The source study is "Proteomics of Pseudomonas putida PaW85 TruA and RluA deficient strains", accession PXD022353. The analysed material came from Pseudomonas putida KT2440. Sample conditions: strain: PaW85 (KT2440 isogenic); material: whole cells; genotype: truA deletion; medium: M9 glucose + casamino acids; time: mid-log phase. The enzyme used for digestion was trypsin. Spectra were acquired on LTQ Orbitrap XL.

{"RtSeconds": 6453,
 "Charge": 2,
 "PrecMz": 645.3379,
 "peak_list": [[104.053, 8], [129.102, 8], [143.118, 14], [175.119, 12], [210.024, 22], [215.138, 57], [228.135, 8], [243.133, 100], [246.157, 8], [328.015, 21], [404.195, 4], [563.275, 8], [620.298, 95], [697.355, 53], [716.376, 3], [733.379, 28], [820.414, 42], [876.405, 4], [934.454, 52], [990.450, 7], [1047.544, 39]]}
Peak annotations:
y1	175.119
y2	246.157
y5	563.275
y6	620.298
y7	733.379
y8	820.414
y9	934.454
y10	1047.544
b2	243.133
a2	215.138
int(LN)	228.135
Top hit: LELNSLGTSEAR
ID confidence: secure, 99%
Formula: C53H92N16O21; Calculated mass: 1288.6623 Da; Precursor mass error: -0.8 ppm; Intensity explained: 76%; Backbone bonds with an ion: 8 of 11; Protein match: Histidine--tRNA ligase (hisS, Q88PJ6); Taxon: Pseudomonas putida; Measured neutral mass: 1288.661 Da